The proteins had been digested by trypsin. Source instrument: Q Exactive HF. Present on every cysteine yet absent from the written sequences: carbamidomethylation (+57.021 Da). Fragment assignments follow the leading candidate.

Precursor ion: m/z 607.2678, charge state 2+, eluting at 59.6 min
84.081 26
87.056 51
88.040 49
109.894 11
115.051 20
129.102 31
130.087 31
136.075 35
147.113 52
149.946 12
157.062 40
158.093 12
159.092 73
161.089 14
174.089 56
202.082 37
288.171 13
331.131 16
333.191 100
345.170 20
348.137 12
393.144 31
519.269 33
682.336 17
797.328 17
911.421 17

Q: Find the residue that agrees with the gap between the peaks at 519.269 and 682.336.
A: Here the gap is 163.067, a match for tyrosine (Y) with its residue mass of 163.063.

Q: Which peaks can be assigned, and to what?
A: y1+ +K = 147.113, y2+ +W = 333.191, y3+ +W = 519.269, y4+ +Y = 682.336, b2+ +NS = 202.082, y1-H2O+ = 129.102, y1-NH3+ = 130.087, a1+ = 87.056, a2+ = 174.089, K-NH3 immonium = 84.081, D immonium = 88.040, Y immonium = 136.075, W immonium = 159.092

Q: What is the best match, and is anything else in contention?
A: NSTNDYWWK
Confidence: 0.99

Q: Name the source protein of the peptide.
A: Conserved domain protein (SP_1363, A0A0H2UQG8), residues 121 to 129.

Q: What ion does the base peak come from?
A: m/z 333.191 = y2+; the last 2 residues (WK), charge 1+.

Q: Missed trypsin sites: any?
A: No missed sites.

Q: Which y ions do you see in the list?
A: y1, y2, y3 and y4.